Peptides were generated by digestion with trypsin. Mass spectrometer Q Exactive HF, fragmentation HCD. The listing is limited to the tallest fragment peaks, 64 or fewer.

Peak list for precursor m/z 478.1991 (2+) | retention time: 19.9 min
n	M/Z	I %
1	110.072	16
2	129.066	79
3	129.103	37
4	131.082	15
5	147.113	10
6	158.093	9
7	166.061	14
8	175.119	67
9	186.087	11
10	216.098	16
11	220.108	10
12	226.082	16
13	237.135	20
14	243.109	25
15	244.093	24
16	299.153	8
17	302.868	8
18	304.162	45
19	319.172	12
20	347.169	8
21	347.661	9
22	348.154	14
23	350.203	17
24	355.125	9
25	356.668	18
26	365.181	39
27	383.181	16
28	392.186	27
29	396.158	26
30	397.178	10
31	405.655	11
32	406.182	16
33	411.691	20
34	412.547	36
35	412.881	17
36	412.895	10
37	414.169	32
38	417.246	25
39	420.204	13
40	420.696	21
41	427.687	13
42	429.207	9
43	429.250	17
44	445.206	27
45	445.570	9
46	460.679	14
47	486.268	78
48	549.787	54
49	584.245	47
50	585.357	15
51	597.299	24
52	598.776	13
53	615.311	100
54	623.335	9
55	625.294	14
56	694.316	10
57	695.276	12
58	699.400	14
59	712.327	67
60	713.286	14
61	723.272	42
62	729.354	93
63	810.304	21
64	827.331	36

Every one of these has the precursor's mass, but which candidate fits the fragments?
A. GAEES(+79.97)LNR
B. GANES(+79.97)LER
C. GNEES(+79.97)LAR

Candidate B. Number of matched b and y ions: 4 for A, 9 for B and 1 for C.

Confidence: 99%
Annotation:
129.066,b2+
158.093,y1-NH3+
175.119,y1+
186.087,internal AN
216.098,internal NE-CO
226.082,b3-NH3+
243.109,b3+
244.093,internal NE
304.162,y2+
355.125,b4-NH3+
365.181,y6-H3PO4++
405.655,y6-NH3++
414.169,y6++
417.246,y3+
429.207,precursor-H3PO4++
486.268,y4-H3PO4+
584.245,y4+
615.311,y5-H3PO4+
695.276,y5-H2O+
713.286,y5+
729.354,y6-H3PO4+
810.304,y6-NH3+
827.331,y6+